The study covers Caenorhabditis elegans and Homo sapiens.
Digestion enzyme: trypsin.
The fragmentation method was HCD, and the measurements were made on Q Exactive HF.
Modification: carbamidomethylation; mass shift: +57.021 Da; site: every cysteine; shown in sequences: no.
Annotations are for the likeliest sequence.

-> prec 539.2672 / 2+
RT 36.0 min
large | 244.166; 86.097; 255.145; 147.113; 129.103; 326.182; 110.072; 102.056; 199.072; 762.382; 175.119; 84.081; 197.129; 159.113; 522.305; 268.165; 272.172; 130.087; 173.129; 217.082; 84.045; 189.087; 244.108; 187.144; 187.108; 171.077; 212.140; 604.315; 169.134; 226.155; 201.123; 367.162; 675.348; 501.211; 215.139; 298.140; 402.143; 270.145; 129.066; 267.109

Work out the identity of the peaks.
- 84.05: imm(E-18)
- 84.08: imm(K-17)
- 102.06: a(1)
- 129.10: y(1)-18
- 130.09: y(1)-17
- 147.11: y(1)
- 189.09: a(2)
- 199.07: b(2)-18
- 217.08: b(2)
- 226.16: y(2)-18
- 244.17: y(2)
- 298.14: b(3)-18
- 604.32: y(5)
- 675.35: y(6)
- 762.38: y(7)

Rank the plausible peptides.
  ESVSACTVPK 99%

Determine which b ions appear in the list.
b2.

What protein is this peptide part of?
Chitin-binding domain protein cbd-1 (cbd-1, O45599, Caenorhabditis elegans), residues 1156 to 1165.

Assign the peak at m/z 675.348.
m/z 675.348 is assigned as y(6), that is, the last 6 residues (ACTVPK), charge 1+.

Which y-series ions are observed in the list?
y1, y2, y5, y6 and y7.